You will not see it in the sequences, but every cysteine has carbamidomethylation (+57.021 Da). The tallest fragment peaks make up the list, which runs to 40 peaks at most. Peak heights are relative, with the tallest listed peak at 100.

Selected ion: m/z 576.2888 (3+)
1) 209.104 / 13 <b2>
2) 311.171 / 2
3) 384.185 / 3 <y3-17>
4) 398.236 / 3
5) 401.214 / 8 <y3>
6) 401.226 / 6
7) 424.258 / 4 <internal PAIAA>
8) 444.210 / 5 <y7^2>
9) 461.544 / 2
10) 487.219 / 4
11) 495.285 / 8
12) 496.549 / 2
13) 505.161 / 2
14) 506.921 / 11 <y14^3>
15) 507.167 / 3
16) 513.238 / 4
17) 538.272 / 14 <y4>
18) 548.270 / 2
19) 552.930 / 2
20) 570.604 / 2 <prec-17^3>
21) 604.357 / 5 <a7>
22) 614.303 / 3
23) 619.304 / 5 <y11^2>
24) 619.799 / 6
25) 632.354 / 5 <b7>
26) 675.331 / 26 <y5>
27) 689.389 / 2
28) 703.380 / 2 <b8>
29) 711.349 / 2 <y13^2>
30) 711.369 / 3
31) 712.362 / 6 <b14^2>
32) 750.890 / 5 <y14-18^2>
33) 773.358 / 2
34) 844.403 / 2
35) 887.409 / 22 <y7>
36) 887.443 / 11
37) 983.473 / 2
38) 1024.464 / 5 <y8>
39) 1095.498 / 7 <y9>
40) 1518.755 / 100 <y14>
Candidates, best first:
- AHPAIAAAHPDHHPER | very high
Formula: C75H111N27O21; Calculated mass: 1725.8448 Da; Explained intensity: 78%; Bonds covered: 10 of 15; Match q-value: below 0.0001; Protein match: Maleylpyruvate isomerase (CCNA_03683, A0A0H3CFM6); Organism: Caulobacter vibrioides; Order not fixed by the main ion series: A1-H2, A4-I5, P10-D11, E15-R16

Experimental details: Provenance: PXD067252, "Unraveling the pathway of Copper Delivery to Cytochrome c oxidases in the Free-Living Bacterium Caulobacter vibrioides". Source species: Caulobacter vibrioides NA1000. Conditions of this sample: strain: NA1000; material: whole cells. The peptides come from proteins digested with trypsin. Tandem mass spectra were obtained on timsTOF Pro.